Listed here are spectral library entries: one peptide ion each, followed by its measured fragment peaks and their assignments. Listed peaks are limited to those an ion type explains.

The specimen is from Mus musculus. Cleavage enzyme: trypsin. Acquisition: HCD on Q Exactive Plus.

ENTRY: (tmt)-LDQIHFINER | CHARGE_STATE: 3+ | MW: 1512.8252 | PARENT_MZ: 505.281
         m/z        Abund   Annotation
     101.071           23   immonium Q
     102.055           19   immonium E
     110.071          999   immonium H
     112.087           25 immonium R-NH3
     120.081          259   immonium F
     158.092           41       y1-NH3
     175.118          234           y1
     216.097           12 DQ-CO internal
     228.133           16  IN internal
     230.169          162      tag ion
     233.164           65 FI-CO internal
     244.092           48  DQ internal
     251.149           14  IH internal
     257.139           58     y4-H2O^2
     261.159           27  FI internal
     285.133           72  HF internal
     287.134           24       y2-NH3
     304.160           27           y2
     315.258           31           a1
     343.253           61           b1
     357.175           10 DQI internal
     375.202           24 FIN internal
     398.218           15 IHF internal
     401.176           61       y3-NH3
     408.210           84         y6^2
     418.203           63           y3
     418.743          103         b5^2
     458.279          377           b2
     492.278           22         b6^2
     514.259           13       y4-NH3
     520.269           12     y8-NH3^2
     531.287          188           y4
     558.343           98           a3
     586.338          537           b3
     661.326           17       y5-NH3
     671.426          108           a4
     678.354          360           y5
     699.421          211           b4
     815.412          140           y6
     836.477           12           b5
     928.493           13           y7
$$$$
Match confidence: almost certain